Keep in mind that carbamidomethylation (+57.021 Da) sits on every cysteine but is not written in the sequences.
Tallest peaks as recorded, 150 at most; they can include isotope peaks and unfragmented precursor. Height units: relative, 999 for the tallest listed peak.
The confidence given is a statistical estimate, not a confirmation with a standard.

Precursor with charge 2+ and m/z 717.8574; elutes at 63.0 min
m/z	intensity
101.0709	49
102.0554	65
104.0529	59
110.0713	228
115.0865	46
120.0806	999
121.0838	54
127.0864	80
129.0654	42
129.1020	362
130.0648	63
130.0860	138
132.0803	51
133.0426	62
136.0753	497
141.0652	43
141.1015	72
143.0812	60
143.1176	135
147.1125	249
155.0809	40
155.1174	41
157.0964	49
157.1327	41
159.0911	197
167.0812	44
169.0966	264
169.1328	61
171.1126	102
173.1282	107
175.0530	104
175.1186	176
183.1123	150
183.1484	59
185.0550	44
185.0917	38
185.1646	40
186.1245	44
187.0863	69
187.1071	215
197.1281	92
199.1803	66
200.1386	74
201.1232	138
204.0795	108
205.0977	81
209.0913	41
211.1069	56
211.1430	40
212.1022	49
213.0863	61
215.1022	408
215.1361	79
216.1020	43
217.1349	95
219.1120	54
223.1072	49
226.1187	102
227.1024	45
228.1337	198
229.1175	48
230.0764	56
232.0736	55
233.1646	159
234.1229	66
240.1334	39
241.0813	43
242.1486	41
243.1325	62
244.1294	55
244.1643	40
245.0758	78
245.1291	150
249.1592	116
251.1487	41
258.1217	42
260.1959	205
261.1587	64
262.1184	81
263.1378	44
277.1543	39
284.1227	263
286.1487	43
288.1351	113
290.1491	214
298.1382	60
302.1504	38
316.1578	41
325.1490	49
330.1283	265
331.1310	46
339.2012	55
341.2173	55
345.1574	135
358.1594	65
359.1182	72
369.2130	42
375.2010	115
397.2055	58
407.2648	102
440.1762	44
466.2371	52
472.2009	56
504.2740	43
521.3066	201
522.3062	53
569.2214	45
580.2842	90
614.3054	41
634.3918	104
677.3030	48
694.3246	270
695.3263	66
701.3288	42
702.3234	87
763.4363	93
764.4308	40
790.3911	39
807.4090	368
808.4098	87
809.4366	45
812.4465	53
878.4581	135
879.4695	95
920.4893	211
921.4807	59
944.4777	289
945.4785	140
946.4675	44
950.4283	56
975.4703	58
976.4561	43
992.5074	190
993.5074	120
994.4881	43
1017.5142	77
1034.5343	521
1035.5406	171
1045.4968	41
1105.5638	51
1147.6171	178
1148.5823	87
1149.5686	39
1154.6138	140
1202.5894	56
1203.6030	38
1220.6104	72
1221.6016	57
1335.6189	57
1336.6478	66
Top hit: VDS(fo)LNDEINFLK (very likely, 90%)
PTMs: formylation on S3 | Chemical formula: C63H99N15O23 | Error: -2.5 ppm | Share of listed intensity explained: 29% | Species: Homo sapiens | Residues the ladder does not order: V1-D2
Ions assigned:
ion	m/z
imm F	120.0806
b2	215.1022
y1-H2O	129.1020
b3	330.1283
y1	147.1125
a2	187.1071
y2	260.1959
y4	521.3066
y8	992.5074
y1-NH3	130.0860
y7	878.4581
y8 13C	993.5074
INF internal	375.2010
y5	634.3918
y3	407.2648
y7 13C	879.4695
y6	763.4363
NDE internal	359.1182
y10	1220.6104
DEI internal	358.1594
imm E	102.0554
y8-NH3	975.4703
LNDE internal	472.2009
imm F 13C	121.0838
y4 13C	522.3062
b3 13C	331.1310

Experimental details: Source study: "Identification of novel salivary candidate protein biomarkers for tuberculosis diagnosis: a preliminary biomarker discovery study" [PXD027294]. Material from Homo sapiens was analysed. Salivary proteins methanol/chloroform precipitated, FASP trypsin digestion, C18 desalting; nanoLC C18 (60 min 6-40% acetonitrile gradient) on Q Exactive Orbitrap, top-10 data-dependent acquisition, positive mode. Sample conditions: material: saliva. Protease: trypsin. Data were collected with HCD fragmentation on Q Exactive.